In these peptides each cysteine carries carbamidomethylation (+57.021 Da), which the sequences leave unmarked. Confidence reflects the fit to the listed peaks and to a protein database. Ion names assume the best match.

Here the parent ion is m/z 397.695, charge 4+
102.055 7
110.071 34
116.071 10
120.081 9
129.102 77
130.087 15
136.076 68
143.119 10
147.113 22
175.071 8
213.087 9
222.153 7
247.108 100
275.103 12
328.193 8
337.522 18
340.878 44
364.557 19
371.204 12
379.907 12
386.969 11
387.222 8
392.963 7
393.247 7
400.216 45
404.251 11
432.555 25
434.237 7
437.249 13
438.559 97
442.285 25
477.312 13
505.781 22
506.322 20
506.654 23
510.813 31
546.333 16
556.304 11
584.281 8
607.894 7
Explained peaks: {"147.113": "y1 +K", "404.251": "y4 +GTV", "437.249": "y8++", "505.781": "y9++ +H", "337.522": "y9+++", "556.304": "y10++ +T", "371.204": "y10+++", "400.216": "y11+++ +S", "438.559": "y12+++ +D", "275.103": "b2 +[Gln->pyro-Glu]-QY", "129.102": "y1-H2O", "130.087": "y1-NH3", "387.222": "y4-NH3", "247.108": "a2", "110.071": "immonium H", "120.081": "immonium F", "136.076": "immonium Y"}
Match: [Gln->pyro-Glu]-QYDSTHGKFHGTVK
Probability: 0.99
Other possibilities: none in contention
PTMs: cyclisation to pyroglutamate on the N-terminus; Elemental formula: C71H102N20O22; Cleavages seen: 7 of 13; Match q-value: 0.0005

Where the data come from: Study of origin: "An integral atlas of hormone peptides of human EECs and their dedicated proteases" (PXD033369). Material from Homo sapiens was analysed. Recorded for this sample: genotype: wild type. No protease was added before measurement. MS used: Orbitrap Exploris 480.